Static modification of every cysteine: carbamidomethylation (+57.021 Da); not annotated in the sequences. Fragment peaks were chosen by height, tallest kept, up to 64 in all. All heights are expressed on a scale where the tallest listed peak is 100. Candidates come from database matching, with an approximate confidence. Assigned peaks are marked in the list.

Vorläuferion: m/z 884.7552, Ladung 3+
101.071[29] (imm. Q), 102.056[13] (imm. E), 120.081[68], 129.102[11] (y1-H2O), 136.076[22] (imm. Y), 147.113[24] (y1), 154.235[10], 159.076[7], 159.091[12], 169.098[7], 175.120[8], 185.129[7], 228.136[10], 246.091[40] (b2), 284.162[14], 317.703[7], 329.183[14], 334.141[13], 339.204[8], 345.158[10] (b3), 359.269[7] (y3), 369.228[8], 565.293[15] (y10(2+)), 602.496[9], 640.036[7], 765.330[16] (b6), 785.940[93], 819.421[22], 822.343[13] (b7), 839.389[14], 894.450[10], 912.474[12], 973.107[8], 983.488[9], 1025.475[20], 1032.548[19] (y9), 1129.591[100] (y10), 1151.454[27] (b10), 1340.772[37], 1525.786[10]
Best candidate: MNVEQYGEEALASTPAINDMEVLK 90%
Modified residues: none
Bond coverage: 9 of 23
From protein: leucine--tRNA ligase (Tb11.02.1210, Q386D9)
Residues: 1002-1025
Protein's organism: Trypanosoma brucei

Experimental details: Species: Trypanosoma brucei. Sample conditions: material: cells; time: bloodstream form. Enzymatic digestion was performed using trypsin. The instrument in this experiment was Q Exactive. Processing: isotope clusters collapsed and converted to charge 1; other peaks left as measured.